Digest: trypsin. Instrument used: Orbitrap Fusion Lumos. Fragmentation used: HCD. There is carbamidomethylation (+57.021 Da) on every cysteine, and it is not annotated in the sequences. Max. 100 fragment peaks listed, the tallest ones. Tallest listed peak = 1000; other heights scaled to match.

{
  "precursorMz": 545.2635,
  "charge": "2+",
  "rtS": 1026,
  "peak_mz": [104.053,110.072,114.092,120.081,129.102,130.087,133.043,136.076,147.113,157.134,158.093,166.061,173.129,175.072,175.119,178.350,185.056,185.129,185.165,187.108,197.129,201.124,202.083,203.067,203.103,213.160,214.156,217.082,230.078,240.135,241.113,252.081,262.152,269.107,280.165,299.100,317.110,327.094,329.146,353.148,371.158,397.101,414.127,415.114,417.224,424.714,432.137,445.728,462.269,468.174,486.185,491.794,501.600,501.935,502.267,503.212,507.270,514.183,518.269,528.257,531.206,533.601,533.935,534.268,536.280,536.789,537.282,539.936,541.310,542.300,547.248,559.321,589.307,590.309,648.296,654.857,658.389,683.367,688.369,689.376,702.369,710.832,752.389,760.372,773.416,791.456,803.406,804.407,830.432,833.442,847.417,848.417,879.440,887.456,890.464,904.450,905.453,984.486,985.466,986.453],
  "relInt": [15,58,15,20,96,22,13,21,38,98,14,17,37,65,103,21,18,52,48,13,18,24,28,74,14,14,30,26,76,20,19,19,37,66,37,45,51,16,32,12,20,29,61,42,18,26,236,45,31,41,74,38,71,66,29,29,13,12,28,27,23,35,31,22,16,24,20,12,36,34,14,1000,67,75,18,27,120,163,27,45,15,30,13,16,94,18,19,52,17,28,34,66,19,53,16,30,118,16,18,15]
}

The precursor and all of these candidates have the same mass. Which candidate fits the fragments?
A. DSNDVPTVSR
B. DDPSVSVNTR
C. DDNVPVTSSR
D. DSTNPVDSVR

Which one? A, DSNDVPTVSR. Matches among the b and y ions: 12 for A, 1 for B, 2 for C and 3 for D.

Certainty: very high, 99%
Peak labels:
559.321	y5
432.137	b4
658.389	y6
175.119	y1
773.416	y7
230.078	int(ND)
203.067	b2
175.072	a2
414.127	b4-H2O
887.456	y8
317.110	b3
299.100	b3-H2O
415.114	b4-NH3
173.129	int(TV-CO)
280.165	y5²⁺
262.152	y2
541.310	y5-H2O
542.300	y5-NH3
329.146	int(NDV)
462.269	y4
503.212	a5
202.083	int(SN)
201.124	int(TV)
531.206	b5
185.056	b2-H2O
197.129	int(VP)
158.093	y1-NH3
187.108	int(VS)
514.183	b5-NH3